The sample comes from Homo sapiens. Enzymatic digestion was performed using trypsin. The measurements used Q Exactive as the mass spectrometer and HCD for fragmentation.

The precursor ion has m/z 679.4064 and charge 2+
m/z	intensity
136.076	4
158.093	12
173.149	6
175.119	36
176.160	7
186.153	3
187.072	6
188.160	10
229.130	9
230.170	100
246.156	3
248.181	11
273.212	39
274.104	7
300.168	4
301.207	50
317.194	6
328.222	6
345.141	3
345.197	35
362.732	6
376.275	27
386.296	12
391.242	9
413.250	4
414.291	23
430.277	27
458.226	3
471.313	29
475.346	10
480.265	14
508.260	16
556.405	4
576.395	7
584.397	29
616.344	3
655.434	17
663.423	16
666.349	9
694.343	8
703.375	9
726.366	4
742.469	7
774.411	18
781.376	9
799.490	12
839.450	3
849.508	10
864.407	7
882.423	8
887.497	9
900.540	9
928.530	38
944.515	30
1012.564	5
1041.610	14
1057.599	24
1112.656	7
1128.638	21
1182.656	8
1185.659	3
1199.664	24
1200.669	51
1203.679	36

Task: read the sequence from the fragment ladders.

The 2+ precursor ion, m/z 679.4064, has neutral mass 1356.798 Da.

y series, read from the C-terminus, beginning at water plus a proton (19.018):
y1 175.119: +156.101 = R
y2 246.156: +71.037 = A
y3 317.194: +71.038 = A
y4 430.277: +113.083 = L/I
y? 616.344: +186.067 = a gap, perhaps W, or A + D, or E + G
y? 703.375: +87.031 = S
y? 774.411: +71.036 = A
y? 887.497: +113.086 = L/I
y? 944.515: +57.018 = G
y? 1057.599: +113.084 = L/I
What is left from the last y ion to MH+: 300.21 = A with the terminal +229.16

Stepping through the b ions from the N-terminus, beginning from a proton (1.007):
b1 301.207: +300.200 = A with the terminal +229.16
b2 414.291: +113.084 = L/I
b3 471.313: +57.022 = G
b4 584.397: +113.084 = L/I
b5 655.434: +71.037 = A
b6 742.469: +87.035 = S
b7 799.490: +57.021 = G
b8 928.530: +129.040 = E
b9 1041.610: +113.080 = L/I
b10 1112.656: +71.046 = A
Going from the last b ion to the whole peptide (MH+ minus water): 227.14 = a gap, perhaps A + R, or L/I + N, or Q + V

The match is the peptide [TMT6plex]-ALGLASGELAAR. Its calculated mass is 1356.793 Da. Caveat: nothing in these steps tells L from I.

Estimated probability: 99%
Explained peaks:
158.093 → y1-17
175.119 → y1
187.072 → int. GE
229.130 → y2-17
230.170 → intact tag
246.156 → y2
273.212 → a1
274.104 → int. SGE
300.168 → y3-17
301.207 → b1
317.194 → y3
345.141 → int. ASGE
386.296 → a2
413.250 → y4-17
414.291 → b2
430.277 → y4
471.313 → b3
556.405 → a4
584.397 → b4
616.344 → y6
655.434 → b5
703.375 → y7
742.469 → b6
774.411 → y8
799.490 → b7
887.497 → y9
900.540 → a8
928.530 → b8
944.515 → y10
1041.610 → b9
1057.599 → y11
1112.656 → b10
Probably mixed in: [TMT6plex]-DYWSTVK[TMT6plex] (2+, m/z 678.88): y1 376.275, y2 475.346, b2 508.260, y3 576.395, y4 663.423, b3 694.343, b4 781.376, y5 849.508, b5 882.423, y6 1012.564